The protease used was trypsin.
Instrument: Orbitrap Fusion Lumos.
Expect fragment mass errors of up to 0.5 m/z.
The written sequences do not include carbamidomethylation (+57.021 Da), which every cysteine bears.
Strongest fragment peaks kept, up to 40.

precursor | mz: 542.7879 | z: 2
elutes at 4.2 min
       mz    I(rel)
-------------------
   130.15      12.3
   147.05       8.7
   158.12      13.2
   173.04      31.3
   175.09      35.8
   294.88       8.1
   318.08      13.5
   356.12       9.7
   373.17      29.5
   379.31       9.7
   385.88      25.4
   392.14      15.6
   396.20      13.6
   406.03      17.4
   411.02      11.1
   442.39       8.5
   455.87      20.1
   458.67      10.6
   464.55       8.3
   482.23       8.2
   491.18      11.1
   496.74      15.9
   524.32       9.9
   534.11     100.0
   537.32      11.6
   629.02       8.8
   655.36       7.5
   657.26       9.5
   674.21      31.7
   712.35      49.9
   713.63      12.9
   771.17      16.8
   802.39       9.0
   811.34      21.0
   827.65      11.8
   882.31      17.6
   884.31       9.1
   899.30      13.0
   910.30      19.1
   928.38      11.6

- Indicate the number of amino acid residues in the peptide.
  9 residues long.

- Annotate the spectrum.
  158.12,y1-NH3
175.09,y1
356.12,b3-NH3
373.17,b3
455.87,b8++ or y8-H2O++
534.11,precursor-H2O++
657.26,b6-NH3
674.21,b6
712.35,y6
811.34,b7
928.38,y8

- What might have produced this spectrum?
  RTDMLGHVR
Confidence in the match: firm, 98%